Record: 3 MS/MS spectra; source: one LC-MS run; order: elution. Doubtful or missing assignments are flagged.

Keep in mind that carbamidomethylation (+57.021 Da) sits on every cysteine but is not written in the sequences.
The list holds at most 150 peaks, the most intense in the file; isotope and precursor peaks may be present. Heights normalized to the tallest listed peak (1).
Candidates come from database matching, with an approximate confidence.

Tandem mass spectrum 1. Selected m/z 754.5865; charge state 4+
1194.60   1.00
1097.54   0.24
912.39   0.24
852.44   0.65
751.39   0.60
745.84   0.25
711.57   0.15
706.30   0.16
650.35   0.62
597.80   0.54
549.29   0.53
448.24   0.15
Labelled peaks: 448.24 y4, 549.29 y5, 650.35 y6, 751.39 y7, 852.44 y8, 1097.54 y11, 1194.60 y12, 597.80 y12++
Hits:
* HTFGM[+15.9949]ATEEEDKEHYPGSTTTTTATTR: 90%

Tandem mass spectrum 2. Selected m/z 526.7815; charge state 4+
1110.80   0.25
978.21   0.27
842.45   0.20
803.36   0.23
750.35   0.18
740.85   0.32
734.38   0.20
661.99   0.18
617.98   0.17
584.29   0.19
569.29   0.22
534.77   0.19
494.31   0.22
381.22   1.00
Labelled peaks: 494.31 y4, 569.29 b5, 534.77 b9++, 584.29 b10++, 740.85 b13-NH3++
Hits:
* TPEQLQKENVSENLIPHK: 60%

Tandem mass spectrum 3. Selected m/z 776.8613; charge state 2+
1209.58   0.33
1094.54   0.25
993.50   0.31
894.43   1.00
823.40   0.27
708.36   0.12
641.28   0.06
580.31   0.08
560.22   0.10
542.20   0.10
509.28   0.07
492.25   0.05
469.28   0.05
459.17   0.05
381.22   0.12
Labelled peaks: 381.22 y3, 509.28 y4, 580.31 y5, 708.36 y6, 823.40 y7, 894.43 y8, 993.50 y9, 1094.54 y10, 1209.58 y11, 459.17 b4, 560.22 b5, 492.25 y4-NH3, 542.20 b5-H2O, 641.28 b6-H2O
Hits:
* DVEDTVADQAQYAK: 99%

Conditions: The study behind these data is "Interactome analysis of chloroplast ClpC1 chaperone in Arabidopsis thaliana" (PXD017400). In terms of species, the sample is from Arabidopsis thaliana. Strep-Tactin XT affinity purification, SDS-PAGE, 6 gel slices per lane, in-gel trypsin digestion, nanoLC C18 100 min gradient, Q Exactive data-dependent MS/MS. The sample was digested using trypsin. Instrument = Q Exactive.